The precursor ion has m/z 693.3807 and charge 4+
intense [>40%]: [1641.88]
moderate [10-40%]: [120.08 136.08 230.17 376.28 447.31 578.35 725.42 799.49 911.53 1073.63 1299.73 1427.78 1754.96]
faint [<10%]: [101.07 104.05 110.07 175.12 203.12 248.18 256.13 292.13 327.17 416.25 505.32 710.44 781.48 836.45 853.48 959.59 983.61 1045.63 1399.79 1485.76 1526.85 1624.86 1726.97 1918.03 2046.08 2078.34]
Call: [TMT6plex]-WWK[TMT6plex]NPEQVDLYQFMAK[TMT6plex]
Confidence in the match: secure, 99%
PTMs: a TMT 6/10/11-plex tag on the N-terminus, a TMT 6/10/11-plex tag on K3 and a TMT 6/10/11-plex tag on K16; Monoisotopic mass: 2769.4921 Da; Share of listed intensity explained: 85%; Cleavages seen: 13 of 15; Protein match: Methionine--tRNA ligase, cytoplasmic (MARS1, P56192); Residues: 539-554; Organism: Homo sapiens
Peak labels:
| m/z | ion |
|---|---|
| 101.07 | immonium Q |
| 104.05 | immonium M |
| 120.08 | immonium F |
| 136.08 | immonium Y |
| 230.17 | tag ion |
| 292.13 | int. YQ |
| 376.28 | y1 |
| 416.25 | b1 |
| 447.31 | y2 |
| 578.35 | y3 |
| 725.42 | y4 |
| 836.45 | y5-NH3 |
| 853.48 | y5 |
| 959.59 | b3 |
| 1045.63 | a4 |
| 1073.63 | b4 |
| 1299.73 | b6 |
| 1399.79 | a7 |
| 1427.78 | b7 |
| 1526.85 | b8 |
| 1624.86 | b9-NH3 |
| 1641.88 | b9 |
| 1726.97 | a10 |
| 1754.96 | b10 |
| 1918.03 | b11 |
| 2046.08 | b12 |

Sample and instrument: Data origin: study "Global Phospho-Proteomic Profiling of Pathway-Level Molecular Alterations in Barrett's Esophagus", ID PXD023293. Sample species: Homo sapiens. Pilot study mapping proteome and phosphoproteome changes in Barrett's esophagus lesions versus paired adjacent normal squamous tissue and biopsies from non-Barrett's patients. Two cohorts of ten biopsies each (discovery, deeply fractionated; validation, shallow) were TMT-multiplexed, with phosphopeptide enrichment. Experimental condition: material: esophageal biopsy; multiplexed: Barrett's esophagus, paired adjacent normal and non-Barrett's control biopsies. The protease used was trypsin. Instrument = Q Exactive HF-X. The software merged each recognised isotope cluster into one peak at charge 1.